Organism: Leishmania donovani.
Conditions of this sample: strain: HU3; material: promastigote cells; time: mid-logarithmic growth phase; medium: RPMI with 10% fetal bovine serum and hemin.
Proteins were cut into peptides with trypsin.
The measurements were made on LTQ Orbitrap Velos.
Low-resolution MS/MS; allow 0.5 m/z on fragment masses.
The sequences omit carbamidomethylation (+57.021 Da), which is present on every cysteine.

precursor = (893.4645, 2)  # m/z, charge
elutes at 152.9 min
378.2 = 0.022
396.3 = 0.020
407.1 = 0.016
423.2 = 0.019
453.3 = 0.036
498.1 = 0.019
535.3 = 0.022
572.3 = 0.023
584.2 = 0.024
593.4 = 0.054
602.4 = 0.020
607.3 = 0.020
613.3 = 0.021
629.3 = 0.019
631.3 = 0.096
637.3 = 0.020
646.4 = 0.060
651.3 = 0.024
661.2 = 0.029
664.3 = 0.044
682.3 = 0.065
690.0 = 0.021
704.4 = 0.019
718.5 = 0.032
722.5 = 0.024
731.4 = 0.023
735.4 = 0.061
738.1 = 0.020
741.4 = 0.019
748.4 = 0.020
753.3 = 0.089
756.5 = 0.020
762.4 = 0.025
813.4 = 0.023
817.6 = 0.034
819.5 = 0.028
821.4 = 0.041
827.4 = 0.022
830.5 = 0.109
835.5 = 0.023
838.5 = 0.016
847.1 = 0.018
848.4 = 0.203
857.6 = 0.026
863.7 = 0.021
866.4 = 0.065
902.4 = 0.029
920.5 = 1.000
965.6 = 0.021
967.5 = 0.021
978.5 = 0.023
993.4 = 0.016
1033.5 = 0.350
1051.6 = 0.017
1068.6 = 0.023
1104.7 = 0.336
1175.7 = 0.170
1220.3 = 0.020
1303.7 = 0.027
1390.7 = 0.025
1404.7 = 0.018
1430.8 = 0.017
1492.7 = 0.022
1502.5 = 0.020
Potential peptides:
1. MYTSQAALPTEFSVLK (prob. 99%)
Modifications: none; Chemical formula: C81H128N18O25S; Mass error: +7.0 ppm; Matched intensity: 67%; Backbone bonds with an ion: 8 of 15; Precursor neutral mass: 1784.914 Da; Residues whose order the peaks leave open: M1-T3, P9-T10, F12-K16
Explained peaks: 378.2 b3-H2O+ | 593.4 y5+ | 664.3 b6-H2O+ | 682.3 b6+ | 722.5 y6+ | 735.4 b7-H2O+ | 753.3 b7+ | 848.4 b8-H2O+ | 866.4 b8+ | 902.4 y8-H2O+ | 920.5 y8+ | 1033.5 y9+ | 1104.7 y10+ | 1175.7 y11+ | 1303.7 y12+ | 1390.7 y13+